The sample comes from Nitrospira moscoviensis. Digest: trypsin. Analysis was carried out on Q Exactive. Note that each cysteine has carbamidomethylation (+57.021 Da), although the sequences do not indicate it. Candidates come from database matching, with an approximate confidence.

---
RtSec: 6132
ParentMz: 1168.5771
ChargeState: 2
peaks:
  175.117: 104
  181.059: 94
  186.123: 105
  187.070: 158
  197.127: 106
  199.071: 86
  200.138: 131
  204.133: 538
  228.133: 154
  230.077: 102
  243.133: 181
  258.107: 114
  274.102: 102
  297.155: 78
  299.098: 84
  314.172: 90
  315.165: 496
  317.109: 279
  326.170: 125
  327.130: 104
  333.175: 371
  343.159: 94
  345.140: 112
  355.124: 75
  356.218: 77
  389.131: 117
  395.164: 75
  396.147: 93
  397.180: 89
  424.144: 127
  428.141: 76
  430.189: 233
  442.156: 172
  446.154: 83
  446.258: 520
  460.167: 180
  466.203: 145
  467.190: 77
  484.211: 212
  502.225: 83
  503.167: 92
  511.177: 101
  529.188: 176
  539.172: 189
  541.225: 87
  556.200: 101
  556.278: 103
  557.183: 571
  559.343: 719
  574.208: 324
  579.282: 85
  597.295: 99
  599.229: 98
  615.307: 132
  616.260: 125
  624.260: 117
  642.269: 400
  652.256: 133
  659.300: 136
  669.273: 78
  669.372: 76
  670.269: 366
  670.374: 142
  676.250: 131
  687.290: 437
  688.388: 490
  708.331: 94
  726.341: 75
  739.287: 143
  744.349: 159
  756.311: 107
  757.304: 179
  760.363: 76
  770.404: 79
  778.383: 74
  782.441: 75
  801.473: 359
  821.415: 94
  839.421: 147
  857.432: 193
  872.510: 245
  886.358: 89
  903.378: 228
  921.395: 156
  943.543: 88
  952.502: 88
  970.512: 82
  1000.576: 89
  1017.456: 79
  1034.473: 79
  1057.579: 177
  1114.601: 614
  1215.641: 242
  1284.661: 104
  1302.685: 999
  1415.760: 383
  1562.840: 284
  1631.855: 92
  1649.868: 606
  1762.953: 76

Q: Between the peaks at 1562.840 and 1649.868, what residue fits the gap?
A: With a residue mass of 87.032, serine (S) matches the gap of 87.028.

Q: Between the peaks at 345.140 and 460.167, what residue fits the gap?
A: Delta = 115.027; match: aspartate (D) (residue mass 115.027).

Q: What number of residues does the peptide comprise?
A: 24 residues in total.

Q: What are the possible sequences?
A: AGESDNISFISTGGGAALELLEGK
Probability: 99%

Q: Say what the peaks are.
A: 204.133 (y2); 333.175 (y3); 446.258 (y4); 559.343 (y5); 688.388 (y6); 801.473 (y7); 872.510 (y8); 943.543 (y9); 1000.576 (y10); 1057.579 (y11); 1114.601 (y12); 1215.641 (y13); 1302.685 (y14); 1415.760 (y15); 1562.840 (y16); 1649.868 (y17); 1762.953 (y18); 258.107 (b3); 345.140 (b4); 460.167 (b5); 574.208 (b6); 687.290 (b7); 921.395 (b9); 1034.473 (b10); 186.123 (y2-H2O); 315.165 (y3-H2O); 670.374 (y6-H2O); 1284.661 (y14-H2O); 1631.855 (y17-H2O); 327.130 (b4-H2O); 442.156 (b5-H2O); 556.200 (b6-H2O); 557.183 (b6-NH3); 669.273 (b7-H2O); 670.269 (b7-NH3); 756.311 (b8-H2O); 757.304 (b8-NH3); 903.378 (b9-H2O); 1017.456 (b10-NH3); 659.300 (a7); 187.070 (int GE); 200.138 (int NI-CO); 228.133 (int NI); 230.077 (int DN); 243.133 (int LE); 274.102 (int GES); 299.098 (int SDN-H2O); 314.172 (int ALE); 317.109 (int SDN); 343.159 (int DNI); 356.218 (int LEL); 389.131 (int GESD); 430.189 (int SDNI)